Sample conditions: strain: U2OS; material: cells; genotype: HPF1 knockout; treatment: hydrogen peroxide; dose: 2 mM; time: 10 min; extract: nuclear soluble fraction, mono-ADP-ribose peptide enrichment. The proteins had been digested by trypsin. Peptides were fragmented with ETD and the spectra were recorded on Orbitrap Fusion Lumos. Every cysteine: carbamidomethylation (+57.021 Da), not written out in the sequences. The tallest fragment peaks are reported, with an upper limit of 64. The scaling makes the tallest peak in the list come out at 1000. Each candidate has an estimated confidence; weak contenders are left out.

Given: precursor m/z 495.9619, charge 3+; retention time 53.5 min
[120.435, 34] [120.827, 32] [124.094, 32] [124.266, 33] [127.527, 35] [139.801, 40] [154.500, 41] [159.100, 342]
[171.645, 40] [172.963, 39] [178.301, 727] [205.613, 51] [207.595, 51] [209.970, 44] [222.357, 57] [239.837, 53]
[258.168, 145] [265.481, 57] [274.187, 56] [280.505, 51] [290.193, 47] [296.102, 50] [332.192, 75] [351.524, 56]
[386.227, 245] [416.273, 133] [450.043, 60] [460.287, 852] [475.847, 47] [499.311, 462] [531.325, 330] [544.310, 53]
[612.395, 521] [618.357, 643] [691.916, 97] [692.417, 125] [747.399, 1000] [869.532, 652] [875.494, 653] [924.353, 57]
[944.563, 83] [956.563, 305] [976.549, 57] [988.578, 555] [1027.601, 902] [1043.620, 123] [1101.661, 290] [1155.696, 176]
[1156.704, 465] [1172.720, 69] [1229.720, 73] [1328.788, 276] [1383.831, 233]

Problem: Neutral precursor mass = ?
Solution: With 1.00728 as the proton mass, (m/z − 1.00728) × 3 = 1484.864 Da.

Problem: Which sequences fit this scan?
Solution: SQVKASEKILQVR
How sure: 0.99
Other contenders: none close

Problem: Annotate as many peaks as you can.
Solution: 747.399 c7 | 1027.601 z9 | 460.287 c4 | 875.494 c8 | 869.532 z7 | 618.357 c6 | 988.578 c9 | 612.395 z5 | 1156.704 z10+H | 499.311 z4 | 159.100 z1 | 531.325 c5 | 956.563 z8 | 1101.661 c10 | 1328.788 c12 | 386.227 z3 | 1383.831 z12+H | 1155.696 z10 | 258.168 z2 | 692.417 z12++ 13C | 1043.620 y9 | 691.916 z12++ | 332.192 c3 | 1229.720 c11 | 274.187 y2

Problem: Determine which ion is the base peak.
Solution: What appears at m/z 747.399 is c7, namely the first 7 residues (SQVKASE), charge 1+.

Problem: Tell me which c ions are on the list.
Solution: c3, c4, c5, c6, c7, c8, c9, c10, c11 and c12.

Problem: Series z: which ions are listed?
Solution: z1, z2, z3, z4, z5, z7, z8, z9, z10 and z12.